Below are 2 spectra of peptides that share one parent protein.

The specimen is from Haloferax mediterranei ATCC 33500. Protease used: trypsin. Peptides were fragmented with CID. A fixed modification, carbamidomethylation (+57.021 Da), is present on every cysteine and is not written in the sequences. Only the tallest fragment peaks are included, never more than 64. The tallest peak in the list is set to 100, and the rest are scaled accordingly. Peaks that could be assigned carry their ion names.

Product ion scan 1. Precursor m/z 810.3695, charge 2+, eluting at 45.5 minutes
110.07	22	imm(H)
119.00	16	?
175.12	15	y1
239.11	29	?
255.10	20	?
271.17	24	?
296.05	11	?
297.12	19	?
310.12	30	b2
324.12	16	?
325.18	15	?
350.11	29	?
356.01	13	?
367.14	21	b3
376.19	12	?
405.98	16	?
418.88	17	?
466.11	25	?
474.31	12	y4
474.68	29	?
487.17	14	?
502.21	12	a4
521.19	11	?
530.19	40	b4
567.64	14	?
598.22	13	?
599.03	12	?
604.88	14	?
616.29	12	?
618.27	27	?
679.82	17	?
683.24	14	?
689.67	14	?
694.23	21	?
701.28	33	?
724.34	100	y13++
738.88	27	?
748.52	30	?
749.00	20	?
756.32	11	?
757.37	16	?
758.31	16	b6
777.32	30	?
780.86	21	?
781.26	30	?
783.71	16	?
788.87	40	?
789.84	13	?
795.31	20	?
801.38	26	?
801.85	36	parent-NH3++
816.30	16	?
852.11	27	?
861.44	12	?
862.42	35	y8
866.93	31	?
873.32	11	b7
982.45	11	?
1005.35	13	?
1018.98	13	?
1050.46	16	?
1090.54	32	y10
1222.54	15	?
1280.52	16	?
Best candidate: (carb)-EHGYEVDDSAVISR (85%)

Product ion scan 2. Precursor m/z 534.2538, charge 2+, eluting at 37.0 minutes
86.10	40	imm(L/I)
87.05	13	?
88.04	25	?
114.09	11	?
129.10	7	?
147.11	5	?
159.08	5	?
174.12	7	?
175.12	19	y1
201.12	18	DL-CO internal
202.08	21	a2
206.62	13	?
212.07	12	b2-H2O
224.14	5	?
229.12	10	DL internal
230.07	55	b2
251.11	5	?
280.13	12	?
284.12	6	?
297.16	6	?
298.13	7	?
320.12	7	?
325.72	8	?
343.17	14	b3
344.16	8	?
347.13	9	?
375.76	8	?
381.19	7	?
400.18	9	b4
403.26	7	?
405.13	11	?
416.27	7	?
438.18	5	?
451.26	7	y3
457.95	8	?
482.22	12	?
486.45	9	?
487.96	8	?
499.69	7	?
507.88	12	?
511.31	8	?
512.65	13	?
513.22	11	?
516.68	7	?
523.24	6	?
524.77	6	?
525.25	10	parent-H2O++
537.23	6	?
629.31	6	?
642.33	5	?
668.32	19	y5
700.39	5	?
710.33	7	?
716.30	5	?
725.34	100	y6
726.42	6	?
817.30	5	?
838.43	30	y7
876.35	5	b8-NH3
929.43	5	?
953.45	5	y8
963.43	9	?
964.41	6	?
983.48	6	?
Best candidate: NDLGGCYIR (99%)

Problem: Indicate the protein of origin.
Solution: Branched-chain-amino-acid aminotransferase (ilvE2, I3R1E3).

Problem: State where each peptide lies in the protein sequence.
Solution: NDLGGCYIR (92-100), EHGYEVDDSAVISR (233-246).

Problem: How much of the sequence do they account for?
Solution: 23 out of 312 residues (7%).